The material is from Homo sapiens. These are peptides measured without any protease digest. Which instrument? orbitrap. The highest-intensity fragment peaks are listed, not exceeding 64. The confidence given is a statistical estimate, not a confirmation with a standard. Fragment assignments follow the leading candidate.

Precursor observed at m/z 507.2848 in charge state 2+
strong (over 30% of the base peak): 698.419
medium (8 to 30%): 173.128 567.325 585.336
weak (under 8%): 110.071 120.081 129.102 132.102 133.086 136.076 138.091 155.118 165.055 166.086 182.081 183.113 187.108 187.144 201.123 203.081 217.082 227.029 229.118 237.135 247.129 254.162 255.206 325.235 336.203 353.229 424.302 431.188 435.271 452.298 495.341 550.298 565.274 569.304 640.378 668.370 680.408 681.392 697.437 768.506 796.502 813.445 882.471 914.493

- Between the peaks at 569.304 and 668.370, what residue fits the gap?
  Delta = 99.066; match: valine (V) (residue mass 99.068).

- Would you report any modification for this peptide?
  Negative.

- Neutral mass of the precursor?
  That works out to 1012.555 Da: (m/z − 1.00728) × 2.

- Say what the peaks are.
  132.102 y1, 173.128 a2, 183.113 b2-H2O, 201.123 b2, 217.082 internal-TD, 229.118 y2-H2O, 247.129 y2, 254.162 internal-PR, 353.229 internal-PRV, 452.298 internal-PRVV, 567.325 internal-PRVVD, 569.304 b5, 640.378 a6, 668.370 b6, 680.408 y6-H2O, 681.392 y6-NH3, 698.419 y6, 813.445 y7, 882.471 b8, 914.493 y8

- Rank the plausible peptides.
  {"VTDPRVVDL": "99%"}

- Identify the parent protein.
  NADH dehydrogenase [ubiquinone] 1 alpha subcomplex subunit 6 (NDUFA6, P56556), residues 73 to 81.